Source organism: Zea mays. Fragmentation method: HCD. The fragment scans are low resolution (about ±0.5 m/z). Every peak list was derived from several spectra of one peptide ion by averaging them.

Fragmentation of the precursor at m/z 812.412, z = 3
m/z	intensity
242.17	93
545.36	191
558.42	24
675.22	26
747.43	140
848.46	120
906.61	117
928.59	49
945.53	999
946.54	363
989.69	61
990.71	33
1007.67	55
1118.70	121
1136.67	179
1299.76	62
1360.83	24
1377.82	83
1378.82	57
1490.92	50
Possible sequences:
1) NPILHAFLTEPSGIPTSDGESPR	strong
Molecular formula: C107H167N29O36 | Share of listed intensity explained: 94% | Bonds covered: 8 of 22
Assigned peaks:
545.36: y5
747.43: y7
848.46: y8
945.53: y9
1299.76: y13
906.61: b8
1007.67: b9
1136.67: b10
1377.82: b13
1490.92: b14
928.59: y9-NH3
989.69: b9-H2O
1118.70: b10-H2O
1360.83: b13-NH3
946.54: y9 M+1
1378.82: b13 M+1